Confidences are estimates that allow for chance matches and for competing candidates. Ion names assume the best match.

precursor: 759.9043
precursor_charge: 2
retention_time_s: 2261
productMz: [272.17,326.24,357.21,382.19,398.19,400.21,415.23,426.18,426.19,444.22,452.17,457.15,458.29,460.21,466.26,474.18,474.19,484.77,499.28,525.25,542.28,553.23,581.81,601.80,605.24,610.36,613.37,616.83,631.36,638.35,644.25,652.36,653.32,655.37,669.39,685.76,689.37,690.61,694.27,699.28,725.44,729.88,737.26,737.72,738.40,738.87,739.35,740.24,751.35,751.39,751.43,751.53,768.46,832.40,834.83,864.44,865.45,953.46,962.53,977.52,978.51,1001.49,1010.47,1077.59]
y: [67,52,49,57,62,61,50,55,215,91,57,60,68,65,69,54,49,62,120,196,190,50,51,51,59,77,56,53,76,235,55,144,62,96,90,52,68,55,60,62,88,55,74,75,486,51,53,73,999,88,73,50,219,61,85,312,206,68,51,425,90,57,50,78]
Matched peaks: [(426.19, "b(4)-NH3"), (525.25, "y(5)"), (542.28, "b(5)"), (638.35, "b(6)-NH3"), (655.37, "b(6)"), (751.35, "y(7)"), (751.39, "precursor-NH3++"), (751.43, "b(7)-NH3"), (768.46, "b(7)"), (864.44, "y(8)"), (977.52, "y(9)")]
Peptide call: VGDK[Carbamyl]VLLPEYGGTK (less likely)

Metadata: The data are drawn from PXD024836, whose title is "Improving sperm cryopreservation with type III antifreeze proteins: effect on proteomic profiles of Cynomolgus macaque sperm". Recorded for this sample: organism: Macaca fascicularis; material: sperm. Digested with trypsin. Which instrument? timsTOF Pro.